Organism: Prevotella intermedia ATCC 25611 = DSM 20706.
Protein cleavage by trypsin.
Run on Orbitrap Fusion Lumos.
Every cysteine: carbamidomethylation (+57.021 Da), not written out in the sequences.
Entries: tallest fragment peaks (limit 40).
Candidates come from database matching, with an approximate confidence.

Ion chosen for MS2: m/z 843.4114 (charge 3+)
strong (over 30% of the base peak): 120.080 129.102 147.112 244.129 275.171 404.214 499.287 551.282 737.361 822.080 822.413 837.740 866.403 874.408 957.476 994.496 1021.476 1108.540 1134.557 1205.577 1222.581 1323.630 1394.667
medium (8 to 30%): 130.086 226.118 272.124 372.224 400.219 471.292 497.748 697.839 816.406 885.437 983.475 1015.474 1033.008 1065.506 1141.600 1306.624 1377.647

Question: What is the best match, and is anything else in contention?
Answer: KDGVVNM(ox)GGFIATNNKEWFEGAK
Posterior probability: 99%

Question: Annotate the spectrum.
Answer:
1021.476  b10
129.102  y1-H2O
822.413  precursor-CH4SO+++ M+1
866.403  y7
737.361  y6
275.171  y3
1394.667  y12
1323.630  y11
822.080  precursor-CH4SO+++
120.080  imm F
244.129  b2
1222.581  y10
551.282  y5
994.496  y8
1108.540  y9
837.740  precursor-NH3+++
874.408  b9
147.112  y1
957.476  b10-CH4SO
404.214  y4
1134.557  b11
499.287  b5
697.839  y12++
1377.647  y12-NH3
983.475  y18-CH4SO++
400.219  b4
372.224  a4
1015.474  y18++
471.292  a5
272.124  int(DGV)
497.748  y8++
130.086  y1-NH3
226.118  b2-H2O
1141.600  b12-CH4SO

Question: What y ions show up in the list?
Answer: y1, y3, y4, y5, y6, y7, y8, y9, y10, y11, y12 and y18.